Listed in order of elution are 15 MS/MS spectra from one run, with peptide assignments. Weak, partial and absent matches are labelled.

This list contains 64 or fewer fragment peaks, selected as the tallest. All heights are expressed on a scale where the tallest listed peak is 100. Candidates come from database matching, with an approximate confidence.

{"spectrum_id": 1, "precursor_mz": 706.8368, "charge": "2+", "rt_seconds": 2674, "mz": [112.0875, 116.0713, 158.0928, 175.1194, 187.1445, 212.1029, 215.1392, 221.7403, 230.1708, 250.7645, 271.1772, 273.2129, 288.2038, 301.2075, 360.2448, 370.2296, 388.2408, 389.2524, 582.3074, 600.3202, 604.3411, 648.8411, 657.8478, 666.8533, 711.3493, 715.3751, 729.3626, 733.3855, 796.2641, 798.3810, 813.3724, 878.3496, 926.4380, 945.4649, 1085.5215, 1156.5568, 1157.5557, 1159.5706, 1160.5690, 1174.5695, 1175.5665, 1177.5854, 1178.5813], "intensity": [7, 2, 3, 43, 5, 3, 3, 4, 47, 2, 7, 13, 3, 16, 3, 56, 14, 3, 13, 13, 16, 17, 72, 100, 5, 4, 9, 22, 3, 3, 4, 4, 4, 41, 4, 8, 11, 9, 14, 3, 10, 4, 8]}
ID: (tmt)-AS(ph)PDESQTLR
Estimated probability: 0.99
Other contenders: none found
Elemental formula: C52[13C]4H95N15[15N]O24P | Mass error: +3.1 ppm | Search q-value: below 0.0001 | Taxon: Mus musculus | Stretches of unproven order: P3-D4, S6-Q7
Matched peaks: 175.1194: y1, 288.2038: y2, 389.2524: y3, 604.3411: y5, 733.3855: y6, 945.4649: y8, 301.2075: b1, 158.0928: y1-17, 271.1772: y2-17, 715.3751: y6-18, 370.2296: b2-98, 582.3074: b4-98, 711.3493: b5-98, 798.3810: b6-98, 878.3496: b6-18, 926.4380: b7-98, 273.2129: a1, 657.8478: precursor-98^2+, 187.1445: internal TL-28, 215.1392: internal TL, 112.0875: R-17 immonium, 230.1708: tag ion

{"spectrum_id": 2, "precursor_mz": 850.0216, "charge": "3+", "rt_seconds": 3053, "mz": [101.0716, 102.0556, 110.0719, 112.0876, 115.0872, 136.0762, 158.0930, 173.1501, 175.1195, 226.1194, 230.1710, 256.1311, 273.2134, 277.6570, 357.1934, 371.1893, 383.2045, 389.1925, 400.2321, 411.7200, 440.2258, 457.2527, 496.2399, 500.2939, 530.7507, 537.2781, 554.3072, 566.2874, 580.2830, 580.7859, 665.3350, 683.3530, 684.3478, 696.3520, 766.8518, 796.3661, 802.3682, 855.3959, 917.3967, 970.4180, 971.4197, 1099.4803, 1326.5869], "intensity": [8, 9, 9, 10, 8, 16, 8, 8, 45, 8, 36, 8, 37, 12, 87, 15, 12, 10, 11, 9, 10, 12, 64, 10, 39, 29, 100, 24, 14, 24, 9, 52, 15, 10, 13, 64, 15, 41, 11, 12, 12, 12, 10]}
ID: (tmt)-M(ox)REDY(ph)DSVEQDGDEPGPQR
Estimated probability: 0.50
Other contenders: (tmt)-M(ox)REDYDS(ph)VEQDGDEPGPQR (prob. 0.50)
Same sequence; the site is what is uncertain.
Taxon: Mus musculus
Matched peaks, taking the likeliest candidate: 175.1195: y1, 400.2321: y3, 457.2527: y4, 554.3072: y5, 277.6570: y5^2+, 683.3530: y6, 855.3959: y8, 970.4180: y9, 1326.5869: y12, 389.1925: b4^2+, 158.0930: y1-17, 383.2045: y3-17, 440.2258: y4-17, 537.2781: y5-17, 665.3350: y6-18, 226.1194: internal PQ, 101.0716: Q immonium, 102.0556: E immonium, 112.0876: R-17 immonium, 136.0762: Y immonium, 230.1710: tag ion, 971.4197: y9 13C

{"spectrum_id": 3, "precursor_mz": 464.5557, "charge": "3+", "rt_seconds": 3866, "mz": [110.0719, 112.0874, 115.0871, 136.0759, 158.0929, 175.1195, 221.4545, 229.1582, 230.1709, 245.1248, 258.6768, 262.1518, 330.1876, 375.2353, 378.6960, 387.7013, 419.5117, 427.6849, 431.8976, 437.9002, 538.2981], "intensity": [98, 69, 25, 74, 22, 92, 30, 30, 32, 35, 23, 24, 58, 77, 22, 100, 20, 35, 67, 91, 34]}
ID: (tmt)-ARS(ph)DDYLSR
Estimated probability: 0.98
Other contenders: none found
Elemental formula: C52[13C]4H92N16[15N]O22P | Mass error: +0.6 ppm | Taxon: Mus musculus | Stretches of unproven order: A1-R2, S3-D5
Matched peaks: 175.1195: y1, 262.1518: y2, 375.2353: y3, 538.2981: y4, 229.1582: b2^2+, 427.6849: b5^2+, 158.0929: y1-17, 245.1248: y2-17, 378.6960: b5-98^2+, 431.8976: precursor-98^3+, 112.0874: R-17 immonium, 136.0759: Y immonium, 230.1709: tag ion

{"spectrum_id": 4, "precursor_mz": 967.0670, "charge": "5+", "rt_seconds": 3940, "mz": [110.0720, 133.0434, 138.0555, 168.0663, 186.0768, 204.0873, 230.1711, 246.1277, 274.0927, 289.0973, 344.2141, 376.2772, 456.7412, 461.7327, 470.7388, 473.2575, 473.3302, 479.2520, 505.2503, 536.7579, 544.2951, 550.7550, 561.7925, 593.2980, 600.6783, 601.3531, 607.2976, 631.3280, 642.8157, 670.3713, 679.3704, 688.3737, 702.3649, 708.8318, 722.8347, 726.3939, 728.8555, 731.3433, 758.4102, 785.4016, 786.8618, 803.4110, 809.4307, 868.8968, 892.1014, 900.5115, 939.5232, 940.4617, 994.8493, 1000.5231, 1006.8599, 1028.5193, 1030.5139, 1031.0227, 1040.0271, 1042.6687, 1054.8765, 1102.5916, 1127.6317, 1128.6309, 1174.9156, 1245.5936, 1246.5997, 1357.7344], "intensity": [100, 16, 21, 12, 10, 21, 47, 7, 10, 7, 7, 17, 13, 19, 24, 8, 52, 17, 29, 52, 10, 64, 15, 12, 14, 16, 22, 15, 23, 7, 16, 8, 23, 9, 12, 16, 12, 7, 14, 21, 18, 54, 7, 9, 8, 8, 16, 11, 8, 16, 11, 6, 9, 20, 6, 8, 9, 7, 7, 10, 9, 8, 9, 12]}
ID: (tmt)-NEASATHC(cam)IAC(cam)QYPNK(tmt)QNQPTSC(cam)VSAPASSETSRS(ph)PK(tmt)
Estimated probability: 0.65
Other contenders: (tmt)-NEASATHC(cam)IAC(cam)QYPNK(tmt)QNQPTSC(cam)VSAPASSETS(ph)RSPK(tmt) (prob. 0.15); (tmt)-NEASATHC(cam)IAC(cam)QYPNK(tmt)QNQPTSC(cam)VSAPASSET(ph)SRSPK(tmt) (prob. 0.10); (tmt)-NEASATHC(cam)IAC(cam)QYPNK(tmt)QNQPTSC(cam)VSAPASS(ph)ETSRSPK(tmt) (prob. 0.05)
Same sequence; the site is what is uncertain.
Taxon: Mus musculus
Matched peaks, taking the likeliest candidate: 376.2772: y1, 473.3302: y2, 344.2141: b1, 473.2575: b2, 544.2951: b3, 631.3280: b4, 702.3649: b5, 803.4110: b6, 470.7388: b7^2+, 550.7550: b8^2+, 607.2976: b9^2+, 642.8157: b10^2+, 722.8347: b11^2+, 786.8618: b12^2+, 892.1014: b19^3+, 1357.7344: y11-98, 679.3704: y11-98^2+, 758.4102: y13-98^2+, 1030.5139: y18-98^2+, 785.4016: b6-18, 461.7327: b7-18^2+, 289.0973: internal C(cam)Q, 939.5232: internal PNK(tmt)QNQ, 110.0720: H immonium, 133.0434: C(cam) immonium, 230.1711: tag ion, 1031.0227: y18-98^2+ 13C

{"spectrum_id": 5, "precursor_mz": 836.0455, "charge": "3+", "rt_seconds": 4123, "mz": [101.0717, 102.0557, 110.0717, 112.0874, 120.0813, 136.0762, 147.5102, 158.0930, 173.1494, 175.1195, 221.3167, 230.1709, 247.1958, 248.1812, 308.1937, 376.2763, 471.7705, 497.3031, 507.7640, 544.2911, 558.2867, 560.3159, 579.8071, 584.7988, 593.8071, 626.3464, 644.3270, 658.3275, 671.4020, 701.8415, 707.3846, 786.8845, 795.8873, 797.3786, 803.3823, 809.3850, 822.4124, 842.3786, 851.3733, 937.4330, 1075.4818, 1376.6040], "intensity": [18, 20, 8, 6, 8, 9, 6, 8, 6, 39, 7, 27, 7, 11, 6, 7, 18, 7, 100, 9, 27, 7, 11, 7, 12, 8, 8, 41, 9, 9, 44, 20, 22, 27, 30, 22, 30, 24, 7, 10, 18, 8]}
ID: (tmt)-QREQQDTAESS(ph)DDFGSQLR
Estimated probability: 0.90
Other contenders: (tmt)-QREQQDTAES(ph)SDDFGSQLR (prob. 0.10)
Same sequence; the site is what is uncertain.
Elemental formula: C95[13C]4H158N30[15N]O43P | Mass error: +7.0 ppm | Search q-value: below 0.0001 | Taxon: Mus musculus | Stretches of unproven order: Q1-D6, G15-L18
Matched peaks, taking the likeliest candidate: 175.1195: y1, 560.3159: y5, 707.3846: y6, 822.4124: y7, 937.4330: y8, 507.7640: b6^2+, 558.2867: b7^2+, 593.8071: b8^2+, 658.3275: b9^2+, 701.8415: b10^2+, 158.0930: y1-17, 497.3031: b2-17, 626.3464: b3-17, 584.7988: b8-18^2+, 851.3733: b13-98^2+, 803.3823: precursor-98^3+, 101.0717: Q immonium, 102.0557: E immonium, 112.0874: R-17 immonium, 120.0813: F immonium, 230.1709: tag ion

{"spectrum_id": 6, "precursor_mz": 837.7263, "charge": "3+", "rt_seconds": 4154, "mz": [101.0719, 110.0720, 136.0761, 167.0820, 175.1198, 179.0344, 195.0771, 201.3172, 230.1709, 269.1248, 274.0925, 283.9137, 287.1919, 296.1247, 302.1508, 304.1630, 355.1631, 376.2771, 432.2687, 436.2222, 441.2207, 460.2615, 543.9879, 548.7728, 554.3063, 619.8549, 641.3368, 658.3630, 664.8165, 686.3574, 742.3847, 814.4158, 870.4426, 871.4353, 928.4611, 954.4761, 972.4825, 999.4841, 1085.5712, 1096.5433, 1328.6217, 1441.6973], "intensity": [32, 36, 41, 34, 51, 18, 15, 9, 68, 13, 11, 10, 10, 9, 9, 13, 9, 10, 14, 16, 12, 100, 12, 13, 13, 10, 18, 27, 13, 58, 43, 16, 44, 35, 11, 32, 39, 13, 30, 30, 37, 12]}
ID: (tmt)-TEPEQGTLYS(ph)PEQTSLHER
Estimated probability: 0.99
Other contenders: none found
Elemental formula: C101[13C]4H165N27[15N]O41P | Mass error: +1.7 ppm | Taxon: Mus musculus | Stretches of unproven order: T1-E2, P3-E4, Y9-S10
Matched peaks: 175.1198: y1, 304.1630: y2, 441.2207: y3, 554.3063: y4, 641.3368: y5, 742.3847: y6, 870.4426: y7, 999.4841: y8, 1096.5433: y9, 548.7728: y9^2+, 460.2615: b2, 686.3574: b4, 814.4158: b5, 871.4353: b6, 972.4825: b7, 1085.5712: b8, 1328.6217: y11-98, 664.8165: y11-98^2+, 1441.6973: y12-98, 954.4761: b7-18, 432.2687: a2, 658.3630: a4, 355.1631: internal PEQ, 101.0719: Q immonium, 110.0720: H immonium, 136.0761: Y immonium, 230.1709: tag ion

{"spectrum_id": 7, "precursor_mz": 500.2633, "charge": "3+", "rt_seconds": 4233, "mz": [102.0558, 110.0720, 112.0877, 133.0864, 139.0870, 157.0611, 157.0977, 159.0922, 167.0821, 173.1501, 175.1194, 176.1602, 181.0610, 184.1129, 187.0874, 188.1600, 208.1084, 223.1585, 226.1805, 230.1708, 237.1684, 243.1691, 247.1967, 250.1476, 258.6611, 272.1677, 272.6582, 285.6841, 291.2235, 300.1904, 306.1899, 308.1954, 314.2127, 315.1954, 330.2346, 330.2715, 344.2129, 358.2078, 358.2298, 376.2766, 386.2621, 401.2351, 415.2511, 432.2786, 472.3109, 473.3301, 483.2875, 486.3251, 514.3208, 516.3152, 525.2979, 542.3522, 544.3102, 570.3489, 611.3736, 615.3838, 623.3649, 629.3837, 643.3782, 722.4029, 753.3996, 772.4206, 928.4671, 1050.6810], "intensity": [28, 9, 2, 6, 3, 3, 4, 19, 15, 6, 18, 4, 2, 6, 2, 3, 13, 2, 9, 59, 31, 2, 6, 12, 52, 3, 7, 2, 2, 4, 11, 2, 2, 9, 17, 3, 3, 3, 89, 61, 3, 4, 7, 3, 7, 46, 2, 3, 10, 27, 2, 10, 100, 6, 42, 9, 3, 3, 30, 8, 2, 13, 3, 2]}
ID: (tmt)-QWVESS(ph)PK(tmt)
Estimated probability: 0.85
Other contenders: (tmt)-QWVES(ph)SPK(tmt) (prob. 0.15)
Same sequence; the site is what is uncertain.
Elemental formula: C59[13C]8H106N13[15N]2O21P | Mass error: +3.1 ppm | Taxon: Mus musculus | Stretches of unproven order: S5-S6
Matched peaks, taking the likeliest candidate: 376.2766: y1, 473.3301: y2, 237.1684: y2^2+, 358.2298: b1, 544.3102: b2, 643.3782: b3, 772.4206: b4, 542.3522: y3-98, 629.3837: y4-98, 315.1954: y4-98^2+, 928.4671: b6-98, 330.2346: a1, 516.3152: a2, 615.3838: a3, 102.0558: E immonium, 159.0922: W immonium, 230.1708: tag ion

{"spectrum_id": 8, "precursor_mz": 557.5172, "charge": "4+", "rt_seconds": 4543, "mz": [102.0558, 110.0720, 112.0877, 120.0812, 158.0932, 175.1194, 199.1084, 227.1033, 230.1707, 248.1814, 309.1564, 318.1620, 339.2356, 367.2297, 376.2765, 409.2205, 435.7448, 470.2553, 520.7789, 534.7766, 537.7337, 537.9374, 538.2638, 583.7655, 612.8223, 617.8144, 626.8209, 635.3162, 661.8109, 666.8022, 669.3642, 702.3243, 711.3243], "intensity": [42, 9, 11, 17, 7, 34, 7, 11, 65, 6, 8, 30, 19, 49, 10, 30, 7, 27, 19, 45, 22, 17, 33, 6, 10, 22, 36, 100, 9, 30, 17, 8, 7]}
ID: (tmt)-HPSYRS(ph)EPSLEPESFR
Estimated probability: 0.85
Other contenders: (tmt)-HPS(ph)YRSEPSLEPESFR (prob. 0.10)
Same sequence; the site is what is uncertain.
Elemental formula: C92[13C]4H145N25[15N]O33P | Mass error: +3.9 ppm | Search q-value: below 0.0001 | Taxon: Mus musculus | Stretches of unproven order: P2-R5, S6-E7, P8-E11, S14-F15
Matched peaks, taking the likeliest candidate: 175.1194: y1, 409.2205: y3, 538.2638: y4, 635.3162: y5, 318.1620: y5^2+, 367.2297: b1, 435.7448: b5^2+, 583.7655: b7^2+, 158.0932: y1-17, 309.1564: y5-18^2+, 470.2553: b6-98^2+, 534.7766: b7-98^2+, 626.8209: b9-98^2+, 666.8022: b9-18^2+, 339.2356: a1, 199.1084: internal EP-28, 227.1033: internal EP, 102.0558: E immonium, 110.0720: H immonium, 112.0877: R-17 immonium, 120.0812: F immonium, 230.1707: tag ion

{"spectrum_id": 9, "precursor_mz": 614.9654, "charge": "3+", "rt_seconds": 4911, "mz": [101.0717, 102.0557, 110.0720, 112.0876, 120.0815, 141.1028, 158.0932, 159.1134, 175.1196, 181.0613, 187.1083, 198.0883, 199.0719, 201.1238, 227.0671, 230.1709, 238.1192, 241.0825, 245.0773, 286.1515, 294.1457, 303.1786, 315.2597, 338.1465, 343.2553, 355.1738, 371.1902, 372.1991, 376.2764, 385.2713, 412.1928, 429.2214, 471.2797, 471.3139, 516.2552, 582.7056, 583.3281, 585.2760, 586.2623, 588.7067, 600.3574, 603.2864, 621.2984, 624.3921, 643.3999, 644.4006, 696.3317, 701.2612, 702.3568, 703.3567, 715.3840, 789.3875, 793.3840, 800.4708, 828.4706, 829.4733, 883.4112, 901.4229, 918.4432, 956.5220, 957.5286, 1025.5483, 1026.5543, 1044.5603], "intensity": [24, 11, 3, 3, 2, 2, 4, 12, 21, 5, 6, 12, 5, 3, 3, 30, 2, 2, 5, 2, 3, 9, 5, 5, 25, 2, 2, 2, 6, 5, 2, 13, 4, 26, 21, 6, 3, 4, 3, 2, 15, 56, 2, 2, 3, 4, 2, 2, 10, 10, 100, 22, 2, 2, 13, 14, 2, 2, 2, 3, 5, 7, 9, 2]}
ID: (tmt)-LQEDLQSVSSGS(ph)QR
Estimated probability: 0.98
Other contenders: none found
Elemental formula: C69[13C]4H125N21[15N]O31P | Mass error: +1.1 ppm | Taxon: Mus musculus | Stretches of unproven order: S7-V8, S9-S12
Matched peaks: 175.1196: y1, 303.1786: y2, 701.2612: y6, 343.2553: b1, 471.3139: b2, 600.3574: b3, 715.3840: b4, 828.4706: b5, 956.5220: b6, 158.0932: y1-17, 286.1515: y2-17, 372.1991: y3-98, 429.2214: y4-98, 516.2552: y5-98, 603.2864: y6-98, 702.3568: y7-98, 789.3875: y8-98, 583.3281: b3-17, 1025.5483: b7-18, 315.2597: a1, 800.4708: a5, 159.1134: internal SV-28, 187.1083: internal SV, 227.0671: internal ED-18, 245.0773: internal ED, 101.0717: Q immonium, 102.0557: E immonium, 112.0876: R-17 immonium, 230.1709: tag ion

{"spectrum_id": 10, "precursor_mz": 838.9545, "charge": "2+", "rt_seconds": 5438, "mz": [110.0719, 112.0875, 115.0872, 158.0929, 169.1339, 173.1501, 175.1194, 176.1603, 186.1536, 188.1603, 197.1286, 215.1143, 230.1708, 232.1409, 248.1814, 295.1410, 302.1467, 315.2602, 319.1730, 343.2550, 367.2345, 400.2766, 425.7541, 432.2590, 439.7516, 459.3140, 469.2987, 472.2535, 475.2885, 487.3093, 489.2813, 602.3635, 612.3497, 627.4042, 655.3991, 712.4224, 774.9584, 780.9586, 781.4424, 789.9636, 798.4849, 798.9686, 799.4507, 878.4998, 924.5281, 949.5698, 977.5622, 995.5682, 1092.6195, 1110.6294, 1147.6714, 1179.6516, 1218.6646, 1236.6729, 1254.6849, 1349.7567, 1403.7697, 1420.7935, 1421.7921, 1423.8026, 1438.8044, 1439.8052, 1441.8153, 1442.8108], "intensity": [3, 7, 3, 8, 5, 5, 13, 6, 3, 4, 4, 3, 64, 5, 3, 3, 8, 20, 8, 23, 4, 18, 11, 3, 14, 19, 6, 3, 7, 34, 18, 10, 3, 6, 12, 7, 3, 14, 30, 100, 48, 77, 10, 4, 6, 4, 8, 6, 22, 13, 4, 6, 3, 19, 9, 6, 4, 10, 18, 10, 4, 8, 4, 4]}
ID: (tmt)-LGSPAGS(ph)PVLGISGR
Estimated probability: 0.99
Other contenders: none found
Elemental formula: C67[13C]4H123N19[15N]O24P | Mass error: +5.0 ppm | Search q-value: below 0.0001 | Taxon: Mus musculus | Stretches of unproven order: P4-A5, P8-V9
Matched peaks: 175.1194: y1, 232.1409: y2, 319.1730: y3, 432.2590: y4, 489.2813: y5, 602.3635: y6, 798.4849: y8, 343.2550: b1, 400.2766: b2, 487.3093: b3, 655.3991: b5, 712.4224: b6, 158.0929: y1-17, 215.1143: y2-17, 302.1467: y3-17, 472.2535: y5-17, 924.5281: y10-98, 995.5682: y11-98, 1092.6195: y12-98, 1179.6516: y13-98, 1236.6729: y14-98, 469.2987: b3-18, 781.4424: b7-98, 878.4998: b8-98, 977.5622: b9-98, 1147.6714: b11-98, 315.2602: a1, 459.3140: a3, 627.4042: a5, 789.9636: precursor-98^2+, 169.1339: internal PV-28, 197.1286: internal PV, 367.2345: internal PVLG, 112.0875: R-17 immonium, 230.1708: tag ion

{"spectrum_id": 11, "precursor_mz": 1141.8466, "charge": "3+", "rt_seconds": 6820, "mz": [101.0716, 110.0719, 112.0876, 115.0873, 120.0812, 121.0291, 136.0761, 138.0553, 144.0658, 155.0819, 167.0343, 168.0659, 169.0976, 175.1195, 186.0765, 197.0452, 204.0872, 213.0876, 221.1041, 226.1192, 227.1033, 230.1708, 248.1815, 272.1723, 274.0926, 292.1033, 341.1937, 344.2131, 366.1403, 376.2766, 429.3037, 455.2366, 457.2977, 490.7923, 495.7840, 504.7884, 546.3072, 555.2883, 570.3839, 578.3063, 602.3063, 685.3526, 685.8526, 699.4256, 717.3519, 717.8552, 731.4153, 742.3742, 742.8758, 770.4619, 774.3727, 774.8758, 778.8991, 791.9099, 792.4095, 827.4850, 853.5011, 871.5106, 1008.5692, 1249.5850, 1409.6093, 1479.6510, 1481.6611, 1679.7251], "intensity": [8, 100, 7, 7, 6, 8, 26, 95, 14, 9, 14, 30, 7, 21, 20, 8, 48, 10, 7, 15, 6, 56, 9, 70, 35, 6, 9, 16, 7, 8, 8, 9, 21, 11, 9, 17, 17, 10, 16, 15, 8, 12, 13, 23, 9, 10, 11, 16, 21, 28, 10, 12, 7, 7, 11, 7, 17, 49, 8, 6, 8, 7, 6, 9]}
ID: (tmt)-NIIEATHM(ox)YDNVAEAC(cam)STTEEVFNS(ph)PR
Estimated probability: 0.99
Other contenders: none found
Elemental formula: C138[13C]4H221N37[15N]O54PS2 | Mass error: +5.3 ppm | Taxon: Mus musculus | Stretches of unproven order: Y9-D10, V12-S25
Matched peaks: 175.1195: y1, 272.1723: y2, 344.2131: b1, 457.2977: b2, 570.3839: b3, 699.4256: b4, 770.4619: b5, 871.5106: b6, 1008.5692: b7, 504.7884: b7^2+, 578.3063: b8^2+, 717.3519: b10^2+, 774.3727: b11^2+, 341.1937: y3-98, 455.2366: y4-98, 602.3063: y5-98, 1479.6510: y13-98, 1679.7251: y15-98, 853.5011: b6-18, 495.7840: b7-18^2+, 429.3037: a2, 110.0719: H immonium, 112.0876: R-17 immonium, 120.0812: F immonium, 136.0761: Y immonium, 230.1708: tag ion, 717.8552: b10^2+ 13C, 774.8758: b11^2+ 13C

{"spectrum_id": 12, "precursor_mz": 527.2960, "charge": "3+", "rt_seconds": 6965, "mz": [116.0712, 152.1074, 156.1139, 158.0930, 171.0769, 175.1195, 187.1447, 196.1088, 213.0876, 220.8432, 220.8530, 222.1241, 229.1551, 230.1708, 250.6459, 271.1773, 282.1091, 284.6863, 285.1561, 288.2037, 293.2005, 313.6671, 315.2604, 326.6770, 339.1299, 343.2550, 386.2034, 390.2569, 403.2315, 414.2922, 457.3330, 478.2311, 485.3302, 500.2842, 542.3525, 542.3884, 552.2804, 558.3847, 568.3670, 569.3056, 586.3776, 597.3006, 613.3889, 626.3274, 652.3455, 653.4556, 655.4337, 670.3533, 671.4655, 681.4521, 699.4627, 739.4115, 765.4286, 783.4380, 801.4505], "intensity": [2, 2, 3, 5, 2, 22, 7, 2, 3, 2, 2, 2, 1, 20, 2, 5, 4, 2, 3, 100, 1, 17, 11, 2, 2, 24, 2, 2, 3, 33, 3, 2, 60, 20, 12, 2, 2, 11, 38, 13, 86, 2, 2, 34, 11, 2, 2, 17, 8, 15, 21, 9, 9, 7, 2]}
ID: (tmt)-IAATILTS(ph)PDLR
Estimated probability: 0.98
Other contenders: none found
Elemental formula: C64[13C]4H120N16[15N]O23P | Mass error: +4.8 ppm | Taxon: Mus musculus | Stretches of unproven order: L6-S8
Matched peaks: 175.1195: y1, 288.2037: y2, 403.2315: y3, 500.2842: y4, 250.6459: y4^2+, 343.2550: b1, 414.2922: b2, 485.3302: b3, 586.3776: b4, 699.4627: b5, 158.0930: y1-17, 271.1773: y2-17, 386.2034: y3-17, 569.3056: y5-98, 285.1561: y5-98^2+, 670.3533: y6-98, 783.4380: y7-98, 568.3670: b4-18, 681.4521: b5-18, 315.2604: a1, 457.3330: a3, 558.3847: a4, 671.4655: a5, 213.0876: internal PD, 230.1708: tag ion

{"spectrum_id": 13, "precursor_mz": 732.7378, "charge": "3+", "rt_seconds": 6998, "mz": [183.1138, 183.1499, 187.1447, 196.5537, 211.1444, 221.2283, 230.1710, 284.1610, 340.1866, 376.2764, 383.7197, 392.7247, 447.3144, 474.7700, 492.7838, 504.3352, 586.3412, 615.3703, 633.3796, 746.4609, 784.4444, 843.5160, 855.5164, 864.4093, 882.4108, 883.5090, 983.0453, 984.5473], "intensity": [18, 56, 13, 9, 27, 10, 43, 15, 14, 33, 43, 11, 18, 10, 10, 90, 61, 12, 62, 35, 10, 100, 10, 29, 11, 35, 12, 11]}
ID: (tmt)-SLSS(ph)PTVTLSAPLEGAK(tmt)
Estimated probability: 0.75
Other contenders: (tmt)-SLS(ph)SPTVTLSAPLEGAK(tmt) (prob. 0.20)
Same sequence; the site is what is uncertain.
Taxon: Mus musculus
Matched peaks, taking the likeliest candidate: 376.2764: y1, 447.3144: y2, 504.3352: y3, 633.3796: y4, 746.4609: y5, 843.5160: y6, 882.4108: b6, 615.3703: y4-18, 492.7838: y8-17^2+, 586.3412: b4-98, 784.4444: b6-98, 864.4093: b6-18, 883.5090: b7-98, 183.1499: internal PL-28, 211.1444: internal PL, 340.1866: internal PLE, 230.1710: tag ion

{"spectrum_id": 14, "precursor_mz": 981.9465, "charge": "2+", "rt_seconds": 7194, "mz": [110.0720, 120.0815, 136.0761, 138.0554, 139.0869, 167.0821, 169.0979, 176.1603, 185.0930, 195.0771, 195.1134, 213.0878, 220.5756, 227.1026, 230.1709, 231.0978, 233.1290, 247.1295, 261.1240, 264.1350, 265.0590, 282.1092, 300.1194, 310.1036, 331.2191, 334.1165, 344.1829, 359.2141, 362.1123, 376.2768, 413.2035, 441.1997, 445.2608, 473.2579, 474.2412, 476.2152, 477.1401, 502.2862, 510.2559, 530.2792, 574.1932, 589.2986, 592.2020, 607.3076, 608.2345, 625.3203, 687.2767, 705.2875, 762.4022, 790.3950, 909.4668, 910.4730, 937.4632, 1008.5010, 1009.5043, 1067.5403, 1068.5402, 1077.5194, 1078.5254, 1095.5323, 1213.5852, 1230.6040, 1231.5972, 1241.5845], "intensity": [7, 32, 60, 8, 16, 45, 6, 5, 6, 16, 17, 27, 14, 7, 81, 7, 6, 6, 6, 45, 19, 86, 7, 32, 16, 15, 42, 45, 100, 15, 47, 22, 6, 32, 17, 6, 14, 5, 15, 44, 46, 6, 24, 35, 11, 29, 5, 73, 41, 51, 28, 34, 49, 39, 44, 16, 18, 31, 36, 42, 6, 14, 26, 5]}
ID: (tmt)-ENGPYFASYPPS(ph)PDL
Estimated probability: 0.99
Other contenders: none found
Elemental formula: C85[13C]4H125N17[15N]O30P | Mass error: +6.8 ppm | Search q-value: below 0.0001 | Taxon: Mus musculus | Stretches of unproven order: P4-Y5, P11-S12, D14-L15
Matched peaks: 247.1295: y2, 344.1829: y3, 608.2345: y5, 705.2875: y6, 359.2141: b1, 473.2579: b2, 530.2792: b3, 790.3950: b5, 937.4632: b6, 1008.5010: b7, 1095.5323: b8, 413.2035: y4-98, 510.2559: y5-98, 607.3076: y6-98, 687.2767: y6-18, 1077.5194: b8-18, 331.2191: a1, 445.2608: a2, 502.2862: a3, 762.4022: a5, 909.4668: a6, 1067.5403: a8, 185.0930: internal PD-28, 195.1134: internal PP, 213.0878: internal PD, 233.1290: internal PY-28, 261.1240: internal PY, 265.0590: internal PS(ph), 362.1123: internal PPS(ph), 477.1401: internal PS(ph)PD, 574.1932: internal PPS(ph)PD, 120.0815: F immonium, 136.0761: Y immonium, 230.1709: tag ion, 1009.5043: b7 13C, 1068.5402: a8 13C, 1078.5254: b8-18 13C

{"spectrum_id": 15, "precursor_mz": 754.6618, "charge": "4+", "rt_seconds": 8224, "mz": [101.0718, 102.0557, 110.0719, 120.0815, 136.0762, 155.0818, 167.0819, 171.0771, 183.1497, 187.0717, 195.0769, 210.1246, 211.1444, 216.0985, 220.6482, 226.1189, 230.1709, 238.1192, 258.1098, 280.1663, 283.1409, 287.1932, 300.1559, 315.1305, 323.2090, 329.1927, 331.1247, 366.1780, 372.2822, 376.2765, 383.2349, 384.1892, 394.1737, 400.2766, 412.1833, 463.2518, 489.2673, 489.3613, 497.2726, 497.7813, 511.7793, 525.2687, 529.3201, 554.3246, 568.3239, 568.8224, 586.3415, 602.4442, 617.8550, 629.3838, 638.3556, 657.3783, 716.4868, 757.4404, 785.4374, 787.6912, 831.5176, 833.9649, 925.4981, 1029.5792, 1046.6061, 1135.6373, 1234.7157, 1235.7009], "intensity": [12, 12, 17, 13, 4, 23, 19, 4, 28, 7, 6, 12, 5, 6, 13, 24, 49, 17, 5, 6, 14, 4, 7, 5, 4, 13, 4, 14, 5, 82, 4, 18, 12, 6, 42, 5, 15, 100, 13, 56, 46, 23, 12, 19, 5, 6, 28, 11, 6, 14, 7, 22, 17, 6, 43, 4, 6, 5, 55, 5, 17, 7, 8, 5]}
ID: (tmt)-GIEGAQAS(ph)PLVPGAGEIINTDNIIK(tmt)
Estimated probability: 0.99
Other contenders: none found
Elemental formula: C124[13C]8H222N31[15N]2O44P | Mass error: +2.8 ppm | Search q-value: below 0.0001 | Taxon: Mus musculus | Stretches of unproven order: A7-I18, N19-T20
Matched peaks: 376.2765: y1, 489.3613: y2, 602.4442: y3, 716.4868: y4, 831.5176: y5, 1046.6061: y7, 287.1932: b1, 400.2766: b2, 529.3201: b3, 586.3415: b4, 657.3783: b5, 785.4374: b6, 1029.5792: y7-17, 833.9649: y14-17^2+, 925.4981: b8-98, 1135.6373: b10-98, 372.2822: a2, 629.3838: a5, 757.4404: a6, 155.0818: internal PG, 183.1497: internal PL-28, 187.0717: internal EG, 211.1444: internal PL, 216.0985: internal NT, 226.1189: internal PGA, 258.1098: internal EGA, 283.1409: internal PGAG, 300.1559: internal IEG, 315.1305: internal GAGE, 331.1247: internal NTD, 412.1833: internal PGAGE, 525.2687: internal PGAGEI, 101.0718: Q immonium, 102.0557: E immonium, 230.1709: tag ion

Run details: Derived from Mus musculus. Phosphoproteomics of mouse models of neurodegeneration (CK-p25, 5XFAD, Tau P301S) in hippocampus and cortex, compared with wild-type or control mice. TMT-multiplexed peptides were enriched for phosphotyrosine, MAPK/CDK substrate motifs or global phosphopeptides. Experimental condition: method: TMT labelled, phosphopeptide enrichment, LC-MS/MS. Protease for the digest: trypsin. Dissociation method: HCD.